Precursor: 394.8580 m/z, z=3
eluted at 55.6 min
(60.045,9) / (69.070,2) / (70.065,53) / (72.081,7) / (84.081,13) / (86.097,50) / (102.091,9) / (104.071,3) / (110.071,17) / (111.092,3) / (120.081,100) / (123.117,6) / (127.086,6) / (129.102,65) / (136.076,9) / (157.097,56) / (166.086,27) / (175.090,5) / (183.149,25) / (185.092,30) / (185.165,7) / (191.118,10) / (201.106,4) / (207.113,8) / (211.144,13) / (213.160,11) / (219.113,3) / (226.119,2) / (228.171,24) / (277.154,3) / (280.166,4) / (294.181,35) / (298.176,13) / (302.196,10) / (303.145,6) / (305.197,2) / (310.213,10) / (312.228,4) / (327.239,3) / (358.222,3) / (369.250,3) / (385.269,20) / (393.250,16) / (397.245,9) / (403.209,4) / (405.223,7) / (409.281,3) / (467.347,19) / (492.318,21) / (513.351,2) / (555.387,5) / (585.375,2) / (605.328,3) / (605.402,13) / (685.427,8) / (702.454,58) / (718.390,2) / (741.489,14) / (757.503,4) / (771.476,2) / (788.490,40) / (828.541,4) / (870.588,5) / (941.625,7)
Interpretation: FAMDKSSLHF - very likely
Theoretical neutral mass: 1181.5539 Da | Precursor error: -1.5 ppm | Matched intensity: 26% | Protein: Arf-GAP with Rho-GAP domain, ANK repeat and PH domain-containing protein 2 (ARAP2, Q8WZ64) | Taxon: Homo sapiens | Order not fixed by the main ion series: F1-A2, M3-D4, K5-L8
Assigned peaks:
60.05 → immonium S
84.08 → immonium K-NH3
86.10 → immonium L/I
110.07 → immonium H
120.08 → immonium F
166.09 → y1
191.12 → a2
201.11 → b2-H2O
219.11 → b2
303.15 → y2
718.39 → y6

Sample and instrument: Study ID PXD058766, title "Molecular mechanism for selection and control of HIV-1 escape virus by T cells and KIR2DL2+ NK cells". The study covers Homo sapiens and Human immunodeficiency virus 1. Sample conditions: strain: CD4.221-C*12:02; material: B lymphoblastoid cells; treatment: HIV-1 NL4-3 PolV472A infection; genotype: virus Pol V472A mutant; time: 3 days post infection; extract: HLA class I peptides (W6/32 immunoprecipitation); fraction: even fraction pool. The peptides under study were measured in the absence of a protease digestion step. Acquisition instrument: Q Exactive HF.